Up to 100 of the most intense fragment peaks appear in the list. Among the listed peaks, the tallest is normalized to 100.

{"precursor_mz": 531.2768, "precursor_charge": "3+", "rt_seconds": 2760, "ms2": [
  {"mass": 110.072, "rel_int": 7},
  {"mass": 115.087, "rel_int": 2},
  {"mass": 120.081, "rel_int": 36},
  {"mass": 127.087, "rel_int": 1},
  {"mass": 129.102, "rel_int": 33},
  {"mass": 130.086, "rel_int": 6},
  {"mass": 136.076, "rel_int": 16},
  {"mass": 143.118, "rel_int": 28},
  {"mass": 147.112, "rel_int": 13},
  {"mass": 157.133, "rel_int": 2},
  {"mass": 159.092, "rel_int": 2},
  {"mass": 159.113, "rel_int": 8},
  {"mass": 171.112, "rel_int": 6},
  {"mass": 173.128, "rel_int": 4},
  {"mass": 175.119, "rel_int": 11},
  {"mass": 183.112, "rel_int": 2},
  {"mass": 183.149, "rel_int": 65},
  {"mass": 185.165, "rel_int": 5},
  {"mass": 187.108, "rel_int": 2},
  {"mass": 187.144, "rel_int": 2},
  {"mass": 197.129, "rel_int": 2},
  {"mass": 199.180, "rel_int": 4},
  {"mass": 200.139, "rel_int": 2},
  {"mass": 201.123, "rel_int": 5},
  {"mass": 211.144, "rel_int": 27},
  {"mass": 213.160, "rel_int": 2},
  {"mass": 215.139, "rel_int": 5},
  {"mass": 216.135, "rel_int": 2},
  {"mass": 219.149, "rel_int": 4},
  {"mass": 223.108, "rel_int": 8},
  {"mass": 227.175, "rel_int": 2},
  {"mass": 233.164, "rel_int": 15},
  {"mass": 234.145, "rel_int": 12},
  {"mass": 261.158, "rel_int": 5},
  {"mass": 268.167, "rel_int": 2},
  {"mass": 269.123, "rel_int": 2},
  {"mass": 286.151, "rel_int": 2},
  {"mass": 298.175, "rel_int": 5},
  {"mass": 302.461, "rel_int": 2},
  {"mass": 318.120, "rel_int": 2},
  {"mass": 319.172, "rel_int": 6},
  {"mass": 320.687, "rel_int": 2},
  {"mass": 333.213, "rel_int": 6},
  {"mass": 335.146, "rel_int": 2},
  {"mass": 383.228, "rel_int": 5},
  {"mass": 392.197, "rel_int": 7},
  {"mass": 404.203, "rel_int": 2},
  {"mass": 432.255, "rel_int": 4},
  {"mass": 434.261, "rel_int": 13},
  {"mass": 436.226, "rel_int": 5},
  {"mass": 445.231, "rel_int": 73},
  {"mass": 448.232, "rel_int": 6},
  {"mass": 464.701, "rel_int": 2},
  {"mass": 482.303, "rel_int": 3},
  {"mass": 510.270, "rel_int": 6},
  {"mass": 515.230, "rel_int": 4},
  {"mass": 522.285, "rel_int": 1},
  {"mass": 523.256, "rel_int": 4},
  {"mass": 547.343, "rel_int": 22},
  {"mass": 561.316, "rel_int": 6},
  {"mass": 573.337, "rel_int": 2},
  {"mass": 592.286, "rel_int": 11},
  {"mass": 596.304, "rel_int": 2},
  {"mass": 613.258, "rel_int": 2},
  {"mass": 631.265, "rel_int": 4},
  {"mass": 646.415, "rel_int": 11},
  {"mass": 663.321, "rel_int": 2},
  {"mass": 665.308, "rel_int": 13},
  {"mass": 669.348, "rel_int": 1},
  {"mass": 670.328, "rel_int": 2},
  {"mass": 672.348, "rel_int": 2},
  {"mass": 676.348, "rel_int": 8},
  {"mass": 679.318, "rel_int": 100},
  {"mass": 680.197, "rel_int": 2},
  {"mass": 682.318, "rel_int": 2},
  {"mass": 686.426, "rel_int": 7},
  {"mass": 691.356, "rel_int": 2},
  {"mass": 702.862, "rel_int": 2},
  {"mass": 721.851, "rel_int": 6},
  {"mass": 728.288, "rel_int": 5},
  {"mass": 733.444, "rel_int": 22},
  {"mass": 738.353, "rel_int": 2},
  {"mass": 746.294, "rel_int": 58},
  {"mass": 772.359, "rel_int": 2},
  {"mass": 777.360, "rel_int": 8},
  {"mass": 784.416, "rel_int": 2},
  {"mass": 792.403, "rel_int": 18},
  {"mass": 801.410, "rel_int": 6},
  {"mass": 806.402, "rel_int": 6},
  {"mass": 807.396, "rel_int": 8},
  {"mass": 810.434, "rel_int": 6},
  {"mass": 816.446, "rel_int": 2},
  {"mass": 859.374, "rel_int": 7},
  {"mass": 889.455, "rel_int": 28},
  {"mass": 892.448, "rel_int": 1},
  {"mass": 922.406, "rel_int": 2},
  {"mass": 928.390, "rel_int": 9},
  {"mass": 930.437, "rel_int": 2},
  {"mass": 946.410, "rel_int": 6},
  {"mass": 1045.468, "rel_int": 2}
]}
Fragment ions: {"147.11": "y1 +K", "234.15": "y2 +S", "333.21": "y3 +V", "434.26": "y4 +T", "547.34": "y5 +L", "646.42": "y6 +V", "733.44": "y7 +S", "436.23": "y12^3+", "286.15": "b2 +ER", "631.27": "b5 +EDT", "746.29": "b6 +D", "859.37": "b7 +I", "946.41": "b8 +S", "1045.47": "b9 +V", "129.10": "y1-H2O", "130.09": "y1-NH3", "216.14": "y2-H2O", "269.12": "b2-NH3", "613.26": "b5-H2O", "728.29": "b6-H2O", "928.39": "b8-H2O", "464.70": "b8-H2O^2+"}
Proposed peptide: EREDTDISVLTVSK
Probability correct: 99%
Formula: C66H114N18O27
Theoretical neutral mass: 1590.8101 Da
Neutral mass: 1590.809 Da
Order not fixed by the main ion series: E1-R2, E3-T5
Probable co-eluting peptide: GIPISC(cam)ISGR, charge 2, m/z 530.28; its peaks: b2 171.11, y1 175.12, b3 268.17, y3 319.17, y4 432.26, y5 592.29, y6 679.32, y7 792.40, y8 889.46

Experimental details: Taxon: Nasonia vitripennis. Protease: trypsin. These spectra were measured on Q Exactive HF.